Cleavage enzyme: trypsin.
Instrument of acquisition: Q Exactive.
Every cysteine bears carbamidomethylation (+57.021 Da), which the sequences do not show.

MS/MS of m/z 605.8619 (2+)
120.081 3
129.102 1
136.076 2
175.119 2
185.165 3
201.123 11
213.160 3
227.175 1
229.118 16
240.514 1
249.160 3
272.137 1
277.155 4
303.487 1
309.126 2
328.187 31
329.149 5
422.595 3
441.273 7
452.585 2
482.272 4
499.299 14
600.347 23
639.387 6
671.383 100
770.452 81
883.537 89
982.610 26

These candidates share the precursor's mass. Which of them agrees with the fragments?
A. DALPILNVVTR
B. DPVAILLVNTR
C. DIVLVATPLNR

Answer: C
Matched b and y fragment ions: 1 for A, 1 for B and 10 for C.

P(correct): 0.99
Peaks accounted for: 671.383 -> y6, 883.537 -> y8, 770.452 -> y7, 328.187 -> b3, 982.610 -> y9, 600.347 -> y5, 229.118 -> b2, 499.299 -> y4, 201.123 -> a2, 441.273 -> b4, 482.272 -> y4-17, 213.160 -> IV internal, 185.165 -> IV-28 internal, 175.119 -> y1, 272.137 -> y2-17